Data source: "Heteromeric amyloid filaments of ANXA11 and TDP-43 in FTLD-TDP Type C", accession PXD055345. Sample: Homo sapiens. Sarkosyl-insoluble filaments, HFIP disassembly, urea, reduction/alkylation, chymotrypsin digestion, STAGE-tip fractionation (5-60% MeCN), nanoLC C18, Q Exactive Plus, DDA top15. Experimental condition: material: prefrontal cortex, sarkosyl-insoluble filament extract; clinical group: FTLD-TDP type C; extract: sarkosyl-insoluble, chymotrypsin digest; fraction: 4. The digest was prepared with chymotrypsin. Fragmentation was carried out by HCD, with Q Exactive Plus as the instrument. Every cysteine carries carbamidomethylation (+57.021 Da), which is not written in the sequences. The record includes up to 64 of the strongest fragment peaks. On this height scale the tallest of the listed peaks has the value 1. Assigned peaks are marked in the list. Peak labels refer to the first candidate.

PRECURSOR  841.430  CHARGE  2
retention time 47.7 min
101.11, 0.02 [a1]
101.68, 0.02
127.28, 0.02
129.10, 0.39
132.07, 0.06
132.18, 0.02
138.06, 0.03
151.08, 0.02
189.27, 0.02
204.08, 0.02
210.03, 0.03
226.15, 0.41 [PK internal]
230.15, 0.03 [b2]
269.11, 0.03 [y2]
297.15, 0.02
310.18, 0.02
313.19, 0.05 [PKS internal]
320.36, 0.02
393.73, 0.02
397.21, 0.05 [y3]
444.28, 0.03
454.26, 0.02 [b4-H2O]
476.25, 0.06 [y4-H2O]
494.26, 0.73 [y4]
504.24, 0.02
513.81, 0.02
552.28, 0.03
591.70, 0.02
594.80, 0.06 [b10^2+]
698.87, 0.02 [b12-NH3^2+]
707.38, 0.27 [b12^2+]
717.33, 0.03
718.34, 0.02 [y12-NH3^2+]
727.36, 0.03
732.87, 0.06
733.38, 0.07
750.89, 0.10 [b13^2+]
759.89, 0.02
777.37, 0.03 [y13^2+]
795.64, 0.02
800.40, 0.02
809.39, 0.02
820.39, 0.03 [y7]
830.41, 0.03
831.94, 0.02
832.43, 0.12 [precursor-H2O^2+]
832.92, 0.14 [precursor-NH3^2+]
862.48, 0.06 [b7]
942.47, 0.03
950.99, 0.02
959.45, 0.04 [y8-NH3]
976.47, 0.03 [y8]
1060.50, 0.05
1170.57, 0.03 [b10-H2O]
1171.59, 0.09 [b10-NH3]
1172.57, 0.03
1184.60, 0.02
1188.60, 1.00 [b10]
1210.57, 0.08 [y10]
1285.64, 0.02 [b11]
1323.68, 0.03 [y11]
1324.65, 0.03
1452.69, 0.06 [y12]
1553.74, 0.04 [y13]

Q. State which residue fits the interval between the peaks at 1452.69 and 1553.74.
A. Taking the difference yields 101.05, in agreement with threonine (T), residue mass 101.05.

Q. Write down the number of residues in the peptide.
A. Length: 14 residues.

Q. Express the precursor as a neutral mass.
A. First m/z − 1.00728, then × 2: 1680.845 Da.

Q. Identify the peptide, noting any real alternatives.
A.
#1 KTEISFRPNDPKSY | 99%

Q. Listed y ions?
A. y2, y3, y4, y7, y8, y10, y11, y12 and y13.

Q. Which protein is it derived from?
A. Sodium/potassium-transporting ATPase subunit beta-1 (ATP1B1, P05026), residues 85 to 98.